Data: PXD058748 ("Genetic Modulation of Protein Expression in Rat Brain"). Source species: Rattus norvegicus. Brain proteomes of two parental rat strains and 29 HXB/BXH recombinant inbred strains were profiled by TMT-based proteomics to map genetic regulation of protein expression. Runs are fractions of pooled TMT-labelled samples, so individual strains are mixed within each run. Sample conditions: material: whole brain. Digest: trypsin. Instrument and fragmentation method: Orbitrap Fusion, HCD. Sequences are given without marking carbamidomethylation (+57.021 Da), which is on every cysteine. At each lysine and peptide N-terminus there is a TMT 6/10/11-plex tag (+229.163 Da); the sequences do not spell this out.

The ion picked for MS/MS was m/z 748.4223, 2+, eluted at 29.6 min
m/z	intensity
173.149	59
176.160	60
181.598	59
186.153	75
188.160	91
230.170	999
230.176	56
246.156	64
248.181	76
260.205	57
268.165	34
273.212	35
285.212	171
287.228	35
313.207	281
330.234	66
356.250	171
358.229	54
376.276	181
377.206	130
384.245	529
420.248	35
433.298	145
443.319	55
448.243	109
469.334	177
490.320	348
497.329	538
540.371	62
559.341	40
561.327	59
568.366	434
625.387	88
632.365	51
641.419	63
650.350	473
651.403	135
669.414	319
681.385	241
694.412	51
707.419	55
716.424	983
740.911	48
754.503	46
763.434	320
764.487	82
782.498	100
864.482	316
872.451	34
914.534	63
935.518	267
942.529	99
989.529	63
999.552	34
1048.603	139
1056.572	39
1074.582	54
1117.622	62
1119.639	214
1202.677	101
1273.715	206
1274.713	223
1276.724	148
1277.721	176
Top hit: M[+15.9949]ALATLCGGK, 0.99
Modified residues: oxidation on M1
Theoretical neutral mass: 1494.8304 Da
Mass error: -0.2 ppm
Cleavages seen: 9 of 9
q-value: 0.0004
From protein: Dystrobrevin, alpha (Dtna, A0A8I6AQU5)
Protein positions: 134-143
Organism: Rattus norvegicus
Assigned peaks: y1 (376.28), y2 (433.30), y3 (490.32), y4 (650.35), y5 (763.43), y6 (864.48), y7 (935.52), y8 (1048.60), y9 (1119.64), b1 (377.21), b2 (448.24), b3 (561.33), b4 (632.37), b2-CH4SO (384.25), b3-CH4SO (497.33), b4-CH4SO (568.37), b5-CH4SO (669.41), b6-CH4SO (782.50), b7-CH4SO (942.53), b8-CH4SO (999.55), b9-CH4SO (1056.57), a2 (420.25), parent-CH4SO^2 (716.42), cleaved tag (230.17)